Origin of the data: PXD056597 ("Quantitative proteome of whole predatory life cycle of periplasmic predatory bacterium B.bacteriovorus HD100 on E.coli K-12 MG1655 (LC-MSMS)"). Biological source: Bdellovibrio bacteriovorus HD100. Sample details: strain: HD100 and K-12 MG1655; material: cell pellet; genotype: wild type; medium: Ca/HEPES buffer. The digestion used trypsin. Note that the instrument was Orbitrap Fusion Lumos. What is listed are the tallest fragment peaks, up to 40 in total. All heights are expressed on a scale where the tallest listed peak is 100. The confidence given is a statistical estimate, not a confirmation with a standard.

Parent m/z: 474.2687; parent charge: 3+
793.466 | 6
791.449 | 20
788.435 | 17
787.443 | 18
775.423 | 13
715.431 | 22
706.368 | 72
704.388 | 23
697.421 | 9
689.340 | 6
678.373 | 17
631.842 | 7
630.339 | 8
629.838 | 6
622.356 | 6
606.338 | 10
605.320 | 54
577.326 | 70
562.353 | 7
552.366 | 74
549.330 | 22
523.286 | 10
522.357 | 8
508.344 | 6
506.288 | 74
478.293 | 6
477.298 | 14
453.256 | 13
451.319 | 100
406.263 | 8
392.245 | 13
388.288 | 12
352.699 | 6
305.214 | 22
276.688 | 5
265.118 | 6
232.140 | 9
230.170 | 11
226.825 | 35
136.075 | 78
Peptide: [TMTpro]-SNAEYTK[TMTpro] (0.99)
Molecular formula: C50[13C]14H103N11[15N]4O20 | Error: -0.9 ppm | Measured neutral mass: 1419.784 Da
Ions assigned:
m/z 136.075: immonium Y
m/z 265.118: YT internal
m/z 276.688: y2++
m/z 305.214: intact tag
m/z 392.245: b1+
m/z 451.319: y1+
m/z 478.293: a2+
m/z 506.288: b2+
m/z 549.330: a3+
m/z 552.366: y2+
m/z 577.326: b3+
m/z 678.373: a4+
m/z 689.340: b4-NH3+
m/z 697.421: y3-H2O+
m/z 706.368: b4+
m/z 715.431: y3+